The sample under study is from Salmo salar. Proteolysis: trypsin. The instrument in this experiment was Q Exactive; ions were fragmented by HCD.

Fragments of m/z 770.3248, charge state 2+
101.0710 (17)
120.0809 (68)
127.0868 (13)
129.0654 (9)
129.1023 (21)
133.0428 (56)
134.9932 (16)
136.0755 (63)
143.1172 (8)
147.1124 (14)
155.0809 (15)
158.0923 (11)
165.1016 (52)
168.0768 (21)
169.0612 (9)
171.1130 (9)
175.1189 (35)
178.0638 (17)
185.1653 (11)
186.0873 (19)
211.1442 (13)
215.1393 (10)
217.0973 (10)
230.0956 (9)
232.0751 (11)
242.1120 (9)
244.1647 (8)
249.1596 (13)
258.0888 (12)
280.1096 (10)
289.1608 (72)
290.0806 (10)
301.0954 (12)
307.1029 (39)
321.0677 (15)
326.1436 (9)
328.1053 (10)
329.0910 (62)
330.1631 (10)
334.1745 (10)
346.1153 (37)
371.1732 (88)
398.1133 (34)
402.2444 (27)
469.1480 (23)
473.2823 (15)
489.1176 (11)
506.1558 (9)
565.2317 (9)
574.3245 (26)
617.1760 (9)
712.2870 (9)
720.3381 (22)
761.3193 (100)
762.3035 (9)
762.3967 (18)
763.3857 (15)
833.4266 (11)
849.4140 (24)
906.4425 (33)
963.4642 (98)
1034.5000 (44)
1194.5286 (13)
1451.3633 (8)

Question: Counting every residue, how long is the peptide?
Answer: Peptide length = 16 residues.

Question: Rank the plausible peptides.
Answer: {"QGC[Carbamidomethyl]C[Carbamidomethyl]AGGSGMTALGGR": "99%"}

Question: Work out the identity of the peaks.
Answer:
precursor-H2O^2+: 761.3193
y11: 963.4642
y3: 289.1608
b3-NH3: 329.0910
imm. C(cam): 133.0428
y12: 1034.5000
b3: 346.1153
y1: 175.1189
y10: 906.4425
y4: 402.2444
y6: 574.3245
y9: 849.4140
b2-H2O: 168.0768
b2: 186.0873
y8: 762.3967
a1: 101.0710
y5: 473.2823
int C[Carbamidomethyl]C[Carbamidomethyl]: 321.0677
y13: 1194.5286
b4-NH3: 489.1176
int C[Carbamidomethyl]A: 232.0751
a2: 158.0923
b3-H2O: 328.1053
int LG: 171.1130
int AG: 129.0654
b6-NH3: 617.1760
b2-NH3: 169.0612
b4: 506.1558
int LG-CO: 143.1172